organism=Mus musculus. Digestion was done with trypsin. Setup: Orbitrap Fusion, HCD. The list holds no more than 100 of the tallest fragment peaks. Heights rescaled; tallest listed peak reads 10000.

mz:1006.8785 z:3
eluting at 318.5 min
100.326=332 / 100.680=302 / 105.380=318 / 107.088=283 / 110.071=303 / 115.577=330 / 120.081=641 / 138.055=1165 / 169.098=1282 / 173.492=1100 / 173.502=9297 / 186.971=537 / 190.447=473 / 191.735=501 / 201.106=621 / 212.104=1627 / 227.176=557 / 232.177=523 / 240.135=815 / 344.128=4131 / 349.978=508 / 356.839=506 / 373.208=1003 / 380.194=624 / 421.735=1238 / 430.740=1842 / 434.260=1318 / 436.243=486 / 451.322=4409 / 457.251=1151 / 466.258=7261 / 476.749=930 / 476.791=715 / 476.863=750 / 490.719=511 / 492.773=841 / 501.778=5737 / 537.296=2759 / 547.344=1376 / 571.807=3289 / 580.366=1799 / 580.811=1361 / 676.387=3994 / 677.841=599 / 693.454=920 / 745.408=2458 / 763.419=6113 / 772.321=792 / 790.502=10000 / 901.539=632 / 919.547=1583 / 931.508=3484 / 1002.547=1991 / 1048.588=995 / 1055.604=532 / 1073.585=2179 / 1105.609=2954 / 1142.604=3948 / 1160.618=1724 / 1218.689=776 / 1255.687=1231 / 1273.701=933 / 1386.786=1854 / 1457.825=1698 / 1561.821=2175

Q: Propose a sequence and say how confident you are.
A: [TMTpro]-ELESPAAASLLAPMDLGEEPLEK[TMTpro] [high]

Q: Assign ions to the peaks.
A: 451.322 y1; 580.366 y2; 693.454 y3; 790.502 y4; 919.547 y5; 1048.588 y6; 1105.609 y7; 1218.689 y8; 1561.821 y11; 434.260 b1; 547.344 b2; 676.387 b3; 763.419 b4; 931.508 b6; 1002.547 b7; 1073.585 b8; 1160.618 b9; 1273.701 b10; 1386.786 b11; 1457.825 b12; 901.539 y5-H2O; 745.408 b4-H2O; 1142.604 b9-H2O; 1255.687 b10-H2O; 169.098 int. PA; 227.176 int. LL; 240.135 int. PAA; 344.128 int. PMD

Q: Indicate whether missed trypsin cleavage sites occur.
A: No site was missed.

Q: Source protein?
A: Ectonucleotide pyrophosphatase/phosphodiesterase family member 1 (Enpp1, P06802), residues 22 to 44.

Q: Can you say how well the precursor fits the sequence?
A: Referenced to the computed m/z of 1006.8782, the error is +0.3 ppm.

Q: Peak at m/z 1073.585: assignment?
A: The signal at m/z 1073.585 is annotated b8: the first 8 residues (ELESPAAA), charge 1+.